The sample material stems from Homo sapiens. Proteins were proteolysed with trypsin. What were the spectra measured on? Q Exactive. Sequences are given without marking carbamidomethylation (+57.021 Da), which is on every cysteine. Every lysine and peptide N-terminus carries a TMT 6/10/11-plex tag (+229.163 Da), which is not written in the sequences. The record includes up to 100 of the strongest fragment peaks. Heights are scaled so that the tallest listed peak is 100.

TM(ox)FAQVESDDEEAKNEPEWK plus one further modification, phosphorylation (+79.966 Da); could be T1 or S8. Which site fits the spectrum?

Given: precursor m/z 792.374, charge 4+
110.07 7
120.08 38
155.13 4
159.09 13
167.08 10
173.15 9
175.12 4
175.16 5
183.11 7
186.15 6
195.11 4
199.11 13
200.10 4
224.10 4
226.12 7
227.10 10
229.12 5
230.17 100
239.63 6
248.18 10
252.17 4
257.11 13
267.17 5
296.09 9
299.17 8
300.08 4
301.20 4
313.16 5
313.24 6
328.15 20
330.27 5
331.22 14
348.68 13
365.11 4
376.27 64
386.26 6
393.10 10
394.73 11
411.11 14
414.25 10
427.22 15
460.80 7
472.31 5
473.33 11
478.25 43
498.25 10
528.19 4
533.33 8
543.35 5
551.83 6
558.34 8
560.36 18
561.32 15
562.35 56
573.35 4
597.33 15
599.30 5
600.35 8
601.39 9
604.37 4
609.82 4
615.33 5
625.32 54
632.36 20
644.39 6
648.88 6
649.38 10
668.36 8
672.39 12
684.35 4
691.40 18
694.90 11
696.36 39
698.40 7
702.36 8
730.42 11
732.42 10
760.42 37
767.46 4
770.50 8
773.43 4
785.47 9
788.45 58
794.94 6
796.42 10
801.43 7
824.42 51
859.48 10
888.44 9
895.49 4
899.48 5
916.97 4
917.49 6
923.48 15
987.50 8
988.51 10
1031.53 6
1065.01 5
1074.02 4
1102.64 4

The answer is S8, corresponding to TM(ox)FAQVES(ph)DDEEAKNEPEWK. S8, not T1, is consistent with b2 at 478.25, b3 at 625.32 and b5 at 824.42.

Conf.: 0.90
Identified fragments: 230.17 [intact tag], 376.27 [y1], 788.45 [y4], 562.35 [y2], 625.32 [b3], 824.42 [b5], 478.25 [b2], 696.36 [b4], 120.08 [imm. F], 760.42 [b5-64], 632.36 [b4-64], 691.40 [y3], 597.33 [a3], 561.32 [b3-64], 923.48 [b6], 331.22 [b1], 159.09 [imm. W], 199.11 [internal EP-28], 672.39 [internal EAKN], 394.73 [y4^2], 694.90 [y7^2], 730.42 [y8^2], 414.25 [b2-64], 796.42 [a5], 227.10 [internal EP], 859.48 [b6-64], 668.36 [a4], 558.34 [internal EAK], 698.40 [internal KNEP], 794.94 [y9^2], 917.49 [y5], 1031.53 [y6], 229.12 [internal VE], 472.31 [internal KN], 899.48 [y5-18], 543.35 [internal AKN], 200.10 [internal AQ], 916.97 [y11^2], 895.49 [a6]